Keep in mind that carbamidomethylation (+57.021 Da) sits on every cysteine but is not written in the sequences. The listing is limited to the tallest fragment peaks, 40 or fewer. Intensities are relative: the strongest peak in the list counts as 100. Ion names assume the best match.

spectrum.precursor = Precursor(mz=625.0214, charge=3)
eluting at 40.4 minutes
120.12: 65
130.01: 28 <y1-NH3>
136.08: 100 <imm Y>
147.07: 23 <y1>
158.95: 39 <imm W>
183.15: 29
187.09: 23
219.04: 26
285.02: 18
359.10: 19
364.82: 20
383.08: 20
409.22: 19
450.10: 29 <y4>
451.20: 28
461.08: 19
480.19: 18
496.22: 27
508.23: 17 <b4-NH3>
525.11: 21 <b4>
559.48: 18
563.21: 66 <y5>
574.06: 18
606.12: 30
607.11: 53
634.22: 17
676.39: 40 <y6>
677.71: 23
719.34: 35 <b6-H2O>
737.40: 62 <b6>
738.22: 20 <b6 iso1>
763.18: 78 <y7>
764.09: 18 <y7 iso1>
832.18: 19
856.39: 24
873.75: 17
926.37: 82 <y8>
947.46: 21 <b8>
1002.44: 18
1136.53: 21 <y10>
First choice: QPLWVLPLYSLLSSEK
ID confidence: high
Modifications: none
Calculated mass: 1872.0397 Da
Backbone bonds with an ion: 8 of 15
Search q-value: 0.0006
Observed mass: 1872.042 Da
Residues the ladder does not order: Q1-W4, V5-L6, P7-L8, S13-E15

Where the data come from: Species in the dataset: Drosophila melanogaster and Homo sapiens. Recorded for this sample: strain: S2. Protease used: trypsin. Recorded on Orbitrap Fusion. Low-resolution MS/MS; allow 0.5 m/z on fragment masses.